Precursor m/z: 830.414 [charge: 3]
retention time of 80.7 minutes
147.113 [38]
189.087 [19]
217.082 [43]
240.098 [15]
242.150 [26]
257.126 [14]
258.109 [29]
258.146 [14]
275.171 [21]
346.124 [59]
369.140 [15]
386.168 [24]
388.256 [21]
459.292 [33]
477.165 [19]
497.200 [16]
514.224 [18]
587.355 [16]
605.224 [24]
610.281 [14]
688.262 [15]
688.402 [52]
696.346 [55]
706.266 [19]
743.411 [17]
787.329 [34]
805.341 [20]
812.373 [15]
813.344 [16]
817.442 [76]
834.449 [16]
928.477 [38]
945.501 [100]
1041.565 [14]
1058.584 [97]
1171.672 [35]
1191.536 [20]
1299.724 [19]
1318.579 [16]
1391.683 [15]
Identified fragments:
147.113: y1 +K
275.171: y2 +Q
388.256: y3 +L
459.292: y4 +A
587.355: y5 +Q
688.402: y6 +T
817.442: y7 +E
945.501: y8 +Q
1058.584: y9 +L
1171.672: y10 +I
1299.724: y11 +Q
217.082: b2 +SE
346.124: b3 +E
477.165: b4 +M
605.224: b5 +Q
706.266: b6 +T
805.341: b7 +V
258.146: y2-17
928.477: y8-17
1041.565: y9-17
688.262: b6-18
787.329: b7-18
189.087: a2
240.098: int QE-18
242.150: int QI
257.126: int QQ
258.109: int QE
386.168: int QQE
514.224: int QQEQ
Peptide: SEEMQTVQQEQILQETQALQK
Est. probability: 99%
Mods: none | Share of listed intensity explained: 82% | Bond coverage: 17 of 20

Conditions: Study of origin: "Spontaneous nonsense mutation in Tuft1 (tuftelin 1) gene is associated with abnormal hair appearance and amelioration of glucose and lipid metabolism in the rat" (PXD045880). Biological source: Rattus norvegicus. The sample: strain: BXH6 recombinant inbred; material: liver; genotype: wild type. The proteins underwent trypsin digestion. The fragmentation method was HCD, and the measurements were made on Orbitrap Exploris 480.